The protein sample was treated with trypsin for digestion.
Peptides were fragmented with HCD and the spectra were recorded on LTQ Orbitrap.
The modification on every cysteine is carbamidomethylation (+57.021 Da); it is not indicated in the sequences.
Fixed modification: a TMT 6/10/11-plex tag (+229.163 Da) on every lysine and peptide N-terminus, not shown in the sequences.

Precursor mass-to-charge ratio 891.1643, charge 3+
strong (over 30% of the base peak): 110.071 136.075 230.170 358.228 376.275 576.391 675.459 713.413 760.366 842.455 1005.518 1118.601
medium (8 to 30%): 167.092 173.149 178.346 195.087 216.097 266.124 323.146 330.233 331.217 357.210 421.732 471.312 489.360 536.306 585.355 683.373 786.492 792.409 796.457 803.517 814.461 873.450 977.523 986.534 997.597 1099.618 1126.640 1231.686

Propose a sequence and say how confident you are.
QINQEYLISQVEGHQVSLK
Assignment confidence: 0.99

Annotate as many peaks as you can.
| m/z | ion |
|---|---|
| 110.071 | H immonium |
| 136.075 | Y immonium |
| 167.092 | internal GH-CO |
| 195.087 | internal GH |
| 216.097 | internal SQ |
| 230.170 | intact tag |
| 266.124 | internal HQ |
| 323.146 | internal GHQ |
| 330.233 | a1 |
| 358.228 | b1 |
| 376.275 | y1 |
| 471.312 | b2 |
| 489.360 | y2 |
| 576.391 | y3 |
| 585.355 | b3 |
| 675.459 | y4 |
| 713.413 | b4 |
| 786.492 | y5-NH3 |
| 803.517 | y5 |
| 814.461 | a5 |
| 842.455 | b5 |
| 977.523 | a6 |
| 997.597 | y7 |
| 1005.518 | b6 |
| 1118.601 | b7 |
| 1126.640 | y8 |
| 1231.686 | b8 |

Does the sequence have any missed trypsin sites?
None present.

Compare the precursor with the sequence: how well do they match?
Theory gives m/z 891.1655; the error is then -1.3 ppm.

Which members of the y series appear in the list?
y1, y2, y3, y4, y5, y7 and y8.